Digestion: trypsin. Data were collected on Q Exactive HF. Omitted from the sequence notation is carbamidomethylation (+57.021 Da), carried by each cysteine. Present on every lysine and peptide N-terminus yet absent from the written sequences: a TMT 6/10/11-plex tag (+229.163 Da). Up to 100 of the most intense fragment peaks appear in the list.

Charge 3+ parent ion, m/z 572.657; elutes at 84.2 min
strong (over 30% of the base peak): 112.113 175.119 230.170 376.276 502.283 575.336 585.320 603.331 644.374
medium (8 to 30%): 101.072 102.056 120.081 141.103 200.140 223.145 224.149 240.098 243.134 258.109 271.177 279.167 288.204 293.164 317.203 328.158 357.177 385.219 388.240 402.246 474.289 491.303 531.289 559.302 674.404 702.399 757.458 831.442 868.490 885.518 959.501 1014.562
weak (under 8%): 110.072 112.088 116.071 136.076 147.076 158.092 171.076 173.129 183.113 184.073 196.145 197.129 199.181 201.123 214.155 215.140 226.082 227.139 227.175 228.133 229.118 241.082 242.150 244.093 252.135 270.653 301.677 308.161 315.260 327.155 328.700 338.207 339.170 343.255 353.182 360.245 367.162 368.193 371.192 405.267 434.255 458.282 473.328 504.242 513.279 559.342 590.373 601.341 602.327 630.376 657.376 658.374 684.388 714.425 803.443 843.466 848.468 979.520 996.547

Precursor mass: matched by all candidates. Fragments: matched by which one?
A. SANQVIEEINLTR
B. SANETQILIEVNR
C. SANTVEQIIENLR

The peptide is SANTVEQIIENLR (C). The b and y ions that match come to 4 for A, 4 for B and 15 for C.

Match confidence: 0.99
What each peak is: imm. Q at 101.07, imm. E at 102.06, imm. R-NH3 at 112.09, y1-NH3 at 158.09, internal-TV-CO at 173.13, y1 at 175.12, internal-TV-H2O at 183.11, internal-II-CO at 199.18, internal-NL-CO at 200.14, internal-TV at 201.12, internal-QI-CO at 214.16, internal-IE-CO at 215.14, internal-EN-H2O at 226.08, internal-II at 227.18, internal-NL at 228.13, internal-VE at 229.12, whole tag at 230.17, internal-EQ-H2O at 240.10, internal-QI at 242.15, internal-IE at 243.13, internal-EN at 244.09, internal-EQ at 258.11, y2-NH3 at 271.18, y2 at 288.20, b1 at 317.20, internal-VEQ-H2O at 339.17, internal-EQI-H2O at 353.18, internal-VEQ at 357.18, a2 at 360.25, internal-EQI at 371.19, y3-NH3 at 385.22, b2 at 388.24, y3 at 402.25, y7-H2O++ at 434.26, a3 at 474.29, b3 at 502.28, y4-H2O at 513.28, y4 at 531.29, a4 at 575.34, b4-H2O at 585.32, b4 at 603.33, y5 at 644.37, a5 at 674.40, b5-H2O at 684.39, b5 at 702.40, y6 at 757.46, a6 at 803.44, b6 at 831.44, y7-NH3 at 868.49, y7 at 885.52, b7 at 959.50, y8-H2O at 996.55, y8 at 1014.56